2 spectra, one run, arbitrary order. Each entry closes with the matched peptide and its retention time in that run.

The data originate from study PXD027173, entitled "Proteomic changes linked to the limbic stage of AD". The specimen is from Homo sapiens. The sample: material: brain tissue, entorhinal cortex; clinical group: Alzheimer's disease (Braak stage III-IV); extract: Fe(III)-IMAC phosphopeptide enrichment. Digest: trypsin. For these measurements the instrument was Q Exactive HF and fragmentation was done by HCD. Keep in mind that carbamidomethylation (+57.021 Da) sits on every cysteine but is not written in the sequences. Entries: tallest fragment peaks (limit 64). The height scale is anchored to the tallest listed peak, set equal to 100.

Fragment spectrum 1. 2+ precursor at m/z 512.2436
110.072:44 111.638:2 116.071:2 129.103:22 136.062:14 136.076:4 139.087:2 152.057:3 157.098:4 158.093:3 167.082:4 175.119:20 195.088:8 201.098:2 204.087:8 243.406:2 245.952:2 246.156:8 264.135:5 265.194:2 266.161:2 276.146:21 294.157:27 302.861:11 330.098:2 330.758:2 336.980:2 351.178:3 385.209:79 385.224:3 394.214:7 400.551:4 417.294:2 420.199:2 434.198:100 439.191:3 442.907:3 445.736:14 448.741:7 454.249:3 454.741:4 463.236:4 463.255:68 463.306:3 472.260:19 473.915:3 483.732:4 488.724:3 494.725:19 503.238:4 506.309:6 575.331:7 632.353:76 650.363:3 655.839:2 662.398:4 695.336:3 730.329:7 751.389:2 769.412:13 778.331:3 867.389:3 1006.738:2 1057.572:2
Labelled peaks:
ion	m/z
y1+	175.12
y2+	246.16
y4+	506.31
y6+	730.33
y7+	867.39
y7++	434.20
y8++	483.73
b2+	157.10
b3+	294.16
b4+	351.18
b7+	778.33
y1-NH3+	158.09
y5-H3PO4+	575.33
y6-H3PO4+	632.35
y7-H3PO4+	769.41
y7-H3PO4++	385.21
b2-H2O+	139.09
b3-H2O+	276.15
b5-H3PO4+	420.20
b8-H3PO4+	751.39
a2+	129.10
a3+	266.16
precursor-H3PO4++	463.26
precursor-H2O++	503.24
int(HG)	195.09
imm. H	110.07
Putative peptide: GVHGS(+79.97)FLAR
Confidence: 99%
RT (min): 41.0

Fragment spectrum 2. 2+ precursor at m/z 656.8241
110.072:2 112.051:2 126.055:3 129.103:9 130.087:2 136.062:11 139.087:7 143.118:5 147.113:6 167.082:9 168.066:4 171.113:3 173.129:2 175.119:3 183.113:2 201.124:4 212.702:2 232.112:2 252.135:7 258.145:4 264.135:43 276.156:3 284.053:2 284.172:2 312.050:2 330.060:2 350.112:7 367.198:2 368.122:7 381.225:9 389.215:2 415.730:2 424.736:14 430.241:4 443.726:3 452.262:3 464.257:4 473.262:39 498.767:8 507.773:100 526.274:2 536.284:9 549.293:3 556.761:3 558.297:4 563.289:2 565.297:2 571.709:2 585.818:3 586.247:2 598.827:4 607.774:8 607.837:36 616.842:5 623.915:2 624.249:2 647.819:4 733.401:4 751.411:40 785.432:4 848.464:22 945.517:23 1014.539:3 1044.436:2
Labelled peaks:
ion	m/z
y1+	147.11
y2+	284.17
y3+	381.23
y4+	452.26
y7+	751.41
y8+	848.46
y8++	424.74
y9+	945.52
y9++	473.26
y10++	556.76
b2+	201.12
b3+	368.12
y1-H2O+	129.10
y1-NH3+	130.09
y5-NH3+	536.28
y7-H2O+	733.40
y8-H2O++	415.73
y10-H3PO4+	1014.54
y10-H3PO4++	507.77
y11-H3PO4++	558.30
b2-H2O+	183.11
b3-H2O+	350.11
b4-H3PO4+	367.20
a2+	173.13
precursor-H3PO4++	607.84
precursor-H2O++	647.82
int(PPPTTA)	565.30
imm. H	110.07
Putative peptide: VTS(+79.97)PPPTTAPHK
Confidence: 90%
RT (min): 39.8